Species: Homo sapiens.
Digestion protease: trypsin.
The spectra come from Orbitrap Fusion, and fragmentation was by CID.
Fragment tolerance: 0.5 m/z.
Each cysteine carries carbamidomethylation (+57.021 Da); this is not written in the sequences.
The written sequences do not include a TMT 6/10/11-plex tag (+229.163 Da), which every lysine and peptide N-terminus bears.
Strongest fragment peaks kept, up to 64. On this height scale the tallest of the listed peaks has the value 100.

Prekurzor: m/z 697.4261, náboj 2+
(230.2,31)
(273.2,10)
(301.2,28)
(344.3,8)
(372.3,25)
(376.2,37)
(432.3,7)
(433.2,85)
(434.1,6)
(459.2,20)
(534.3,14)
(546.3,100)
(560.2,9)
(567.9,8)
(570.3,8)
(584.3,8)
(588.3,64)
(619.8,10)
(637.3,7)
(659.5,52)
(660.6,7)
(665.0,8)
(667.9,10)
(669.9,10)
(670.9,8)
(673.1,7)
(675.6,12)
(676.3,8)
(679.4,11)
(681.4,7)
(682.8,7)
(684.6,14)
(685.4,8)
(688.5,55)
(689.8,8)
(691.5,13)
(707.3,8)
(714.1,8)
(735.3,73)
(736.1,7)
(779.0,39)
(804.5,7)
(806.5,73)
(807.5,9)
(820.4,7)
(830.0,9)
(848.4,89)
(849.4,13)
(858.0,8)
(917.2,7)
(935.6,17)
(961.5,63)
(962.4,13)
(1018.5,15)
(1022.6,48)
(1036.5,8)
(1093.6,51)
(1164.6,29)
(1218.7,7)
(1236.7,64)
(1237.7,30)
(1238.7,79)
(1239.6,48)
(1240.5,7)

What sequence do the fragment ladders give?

Precursor at m/z 697.4261 and 2+, hence neutral mass 1392.838 Da.

From the C-terminus, the y series, with water plus one proton (19.018) as its origin:
y1 376.2: +357.2 = K(+229.16)
y2 433.2: +57.0 = G
y3 546.3: +113.1 = L/I
y4 659.5: +113.2 = L/I
y5 806.5: +147.0 = F
y6 935.6: +129.1 = E
y7 1022.6: +87.0 = S
y8 1093.6: +71.0 = A
From the last y ion to the whole peptide (MH+): 300.2 = A with the terminal +229.16

Beginning at a proton (1.007), read the b ions from the N-terminus:
b1 301.2: +300.2 = A with the terminal +229.16
b2 372.3: +71.1 = A
b3 459.2: +86.9 = S
b4 588.3: +129.1 = E
b5 735.3: +147.0 = F
b6 848.4: +113.1 = L/I
b7 961.5: +113.1 = L/I
b8 1018.5: +57.0 = G
Step from the final b ion to the whole peptide (MH+ - H2O): 357.3 = K(+229.16)

AASEFILGK is the matched peptide, and its calculated mass is 1392.838 Da. Caveat: nothing in these steps tells L from I.

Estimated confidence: secure
Fragment matches: a1 at 273.2; b1 at 301.2; a2 at 344.3; b2 at 372.3; y1 at 376.2; y2 at 433.2; y2 isotope at 434.1; b3 at 459.2; y3 at 546.3; b4-H2O at 570.3; b4 at 588.3; y4 at 659.5; y4 isotope at 660.6; prec-H2O++ at 688.5; b5 at 735.3; b5 isotope at 736.1; y5 at 806.5; y5 isotope at 807.5; a6 at 820.4; b6 at 848.4; b6 isotope at 849.4; y6 at 935.6; b7 at 961.5; b7 isotope at 962.4; b8 at 1018.5; y7 at 1022.6; y8 at 1093.6